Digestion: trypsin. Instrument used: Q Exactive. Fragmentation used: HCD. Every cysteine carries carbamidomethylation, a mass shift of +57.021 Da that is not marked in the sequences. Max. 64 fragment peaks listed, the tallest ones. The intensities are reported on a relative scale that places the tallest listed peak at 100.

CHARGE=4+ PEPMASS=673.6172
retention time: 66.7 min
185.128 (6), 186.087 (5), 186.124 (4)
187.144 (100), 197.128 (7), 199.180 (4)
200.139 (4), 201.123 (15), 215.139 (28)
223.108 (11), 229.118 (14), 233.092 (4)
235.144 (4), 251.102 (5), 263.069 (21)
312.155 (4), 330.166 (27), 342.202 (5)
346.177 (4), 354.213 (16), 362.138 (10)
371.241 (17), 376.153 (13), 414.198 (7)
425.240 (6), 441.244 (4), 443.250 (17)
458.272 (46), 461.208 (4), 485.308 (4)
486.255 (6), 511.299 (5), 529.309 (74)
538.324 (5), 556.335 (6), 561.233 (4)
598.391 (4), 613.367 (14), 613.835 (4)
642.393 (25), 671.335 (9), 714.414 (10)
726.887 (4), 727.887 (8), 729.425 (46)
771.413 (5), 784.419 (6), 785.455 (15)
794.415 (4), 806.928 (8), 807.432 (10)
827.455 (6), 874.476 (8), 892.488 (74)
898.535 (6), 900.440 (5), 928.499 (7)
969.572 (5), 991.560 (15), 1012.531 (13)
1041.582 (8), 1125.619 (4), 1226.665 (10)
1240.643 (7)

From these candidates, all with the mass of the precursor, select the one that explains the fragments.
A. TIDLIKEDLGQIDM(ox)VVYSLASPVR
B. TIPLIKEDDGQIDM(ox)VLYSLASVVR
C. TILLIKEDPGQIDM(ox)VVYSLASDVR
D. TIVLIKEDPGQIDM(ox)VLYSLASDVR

Candidate A.

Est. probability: 0.90
Ions assigned: {"y3": 371.241, "y3++": 186.124, "y4": 458.272, "y5": 529.309, "y6": 642.393, "y7": 729.425, "y8": 892.488, "y9": 991.560, "b2": 215.139, "b3": 330.166, "b4": 443.250, "b5": 556.335, "b8": 928.499, "b9": 1041.582, "b11": 1226.665, "b11++": 613.835, "b13++": 727.887, "y3-NH3": 354.213, "y4-NH3": 441.244, "y5-H2O": 511.299, "y8-H2O": 874.476, "b2-H2O": 197.128, "b3-H2O": 312.155, "b4-H2O": 425.240, "b5-H2O": 538.324, "a2": 187.144, "LA internal": 185.128, "GQ internal": 186.087, "SL internal": 201.123, "YS-CO internal": 223.108, "ID internal": 229.118, "YS-H2O internal": 233.092, "YS internal": 251.102, "DM(ox) internal": 263.069, "IDL internal": 342.202, "M(ox)VV internal": 346.177, "DM(ox)V internal": 362.138, "IDM(ox) internal": 376.153, "DLGQ internal": 414.198, "DM(ox)VV internal": 461.208, "IKED internal": 486.255}